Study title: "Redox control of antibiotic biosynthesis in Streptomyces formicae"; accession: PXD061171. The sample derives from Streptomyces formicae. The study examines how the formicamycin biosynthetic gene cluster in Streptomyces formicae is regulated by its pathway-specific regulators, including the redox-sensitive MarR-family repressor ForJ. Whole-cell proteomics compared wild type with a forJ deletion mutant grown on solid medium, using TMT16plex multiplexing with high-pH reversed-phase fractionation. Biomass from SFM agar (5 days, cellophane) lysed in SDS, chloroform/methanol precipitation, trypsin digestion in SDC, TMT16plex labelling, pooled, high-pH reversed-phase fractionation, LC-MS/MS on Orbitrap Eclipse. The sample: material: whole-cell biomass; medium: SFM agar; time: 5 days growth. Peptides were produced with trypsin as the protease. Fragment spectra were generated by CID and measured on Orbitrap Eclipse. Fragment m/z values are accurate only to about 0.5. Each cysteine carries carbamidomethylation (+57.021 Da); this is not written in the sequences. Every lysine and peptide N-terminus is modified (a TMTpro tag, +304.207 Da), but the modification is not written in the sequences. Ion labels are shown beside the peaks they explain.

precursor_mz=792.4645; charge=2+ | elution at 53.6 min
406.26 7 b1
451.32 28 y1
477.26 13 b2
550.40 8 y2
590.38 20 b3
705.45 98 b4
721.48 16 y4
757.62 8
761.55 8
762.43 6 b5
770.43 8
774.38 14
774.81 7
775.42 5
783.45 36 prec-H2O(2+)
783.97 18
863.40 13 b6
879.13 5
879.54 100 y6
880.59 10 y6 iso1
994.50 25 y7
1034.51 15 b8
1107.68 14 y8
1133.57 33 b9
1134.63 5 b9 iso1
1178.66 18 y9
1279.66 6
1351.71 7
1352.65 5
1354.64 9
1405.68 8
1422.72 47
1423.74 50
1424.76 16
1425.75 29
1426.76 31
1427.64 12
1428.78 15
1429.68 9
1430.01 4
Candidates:
#1 TALDGTGNVK: 0.99
Modified residues: only the fixed ones | Calculated mass: 1582.9176 Da | Mass error: -2.0 ppm | Bonds covered: 8 of 9 | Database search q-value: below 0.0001 | Observed mass: 1582.914 Da